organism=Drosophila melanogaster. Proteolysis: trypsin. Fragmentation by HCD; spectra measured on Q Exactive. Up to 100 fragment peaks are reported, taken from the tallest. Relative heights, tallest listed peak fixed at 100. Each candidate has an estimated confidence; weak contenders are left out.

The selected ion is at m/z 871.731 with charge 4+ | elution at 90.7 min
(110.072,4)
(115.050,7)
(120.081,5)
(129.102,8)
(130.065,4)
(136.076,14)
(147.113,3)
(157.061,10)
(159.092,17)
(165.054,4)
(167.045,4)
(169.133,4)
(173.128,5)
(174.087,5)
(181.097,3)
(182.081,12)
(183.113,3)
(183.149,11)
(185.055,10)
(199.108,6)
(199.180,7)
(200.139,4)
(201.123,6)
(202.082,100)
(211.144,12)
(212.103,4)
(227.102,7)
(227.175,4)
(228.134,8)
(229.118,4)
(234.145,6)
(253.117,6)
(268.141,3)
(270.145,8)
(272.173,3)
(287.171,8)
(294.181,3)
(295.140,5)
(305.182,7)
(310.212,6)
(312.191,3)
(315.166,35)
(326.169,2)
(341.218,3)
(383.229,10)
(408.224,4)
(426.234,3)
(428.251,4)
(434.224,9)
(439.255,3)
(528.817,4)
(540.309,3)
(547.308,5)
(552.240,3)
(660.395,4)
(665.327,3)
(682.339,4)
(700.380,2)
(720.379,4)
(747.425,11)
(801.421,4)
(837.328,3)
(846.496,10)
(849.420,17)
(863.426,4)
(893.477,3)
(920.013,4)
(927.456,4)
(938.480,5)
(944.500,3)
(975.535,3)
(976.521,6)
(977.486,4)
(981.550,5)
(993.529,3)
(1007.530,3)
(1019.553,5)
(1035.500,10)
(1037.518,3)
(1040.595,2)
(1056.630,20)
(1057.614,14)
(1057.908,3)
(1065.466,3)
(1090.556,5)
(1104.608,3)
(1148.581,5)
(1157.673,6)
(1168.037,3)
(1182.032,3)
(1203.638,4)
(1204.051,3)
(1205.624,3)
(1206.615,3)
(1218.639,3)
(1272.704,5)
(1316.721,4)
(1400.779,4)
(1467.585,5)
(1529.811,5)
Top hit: SNIINPTILDHADLKPLVEQDTPIVSLIEASK [very high, 99%]
Theoretical neutral mass: 3482.8872 Da; Share of listed intensity explained: 59%; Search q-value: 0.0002; Precursor neutral mass: 3482.895 Da; Stretches of unproven order: S1-N2, P6-H11, A12-D13, L14-K15, P16-V18, P23-I24
Peak assignments: 110.072 = Imm-H, 129.102 = y1-H2O, 147.113 = y1, 173.128 = int. SL-CO, 174.087 = a2, 181.097 = int. PT-H2O, 183.113 = int. SL-H2O, 183.149 = int. PL-CO, 185.055 = b2-NH3, 199.108 = int. PT, 199.180 = int. II-CO, 200.139 = int. NI-CO, 201.123 = int. SL, 202.082 = b2, 211.144 = int. PL, 212.103 = int. NP, 227.175 = int. II, 228.134 = int. NI, 229.118 = int. LD, 234.145 = y2, 287.171 = a3, 294.181 = int. PTI-H2O, 305.182 = y3, 310.212 = int. PLV, 312.191 = int. PTI, 315.166 = b3, 341.218 = int. NII, 426.234 = int. INPT, 428.251 = b4, 434.224 = y4, 439.255 = int. PLVE, 528.817 = y10++, 547.308 = y5, 660.395 = y6, 682.339 = int. PLVEQD, 747.425 = y7, 846.496 = y8, 920.013 = y17++, 975.535 = y18-NH3++, 981.550 = y27+++, 1019.553 = y28+++, 1040.595 = y19++, 1056.630 = y10, 1157.673 = y11, 1205.624 = b22-H2O++, 1218.639 = b11, 1272.704 = y12, 1400.779 = y13, 1529.811 = y14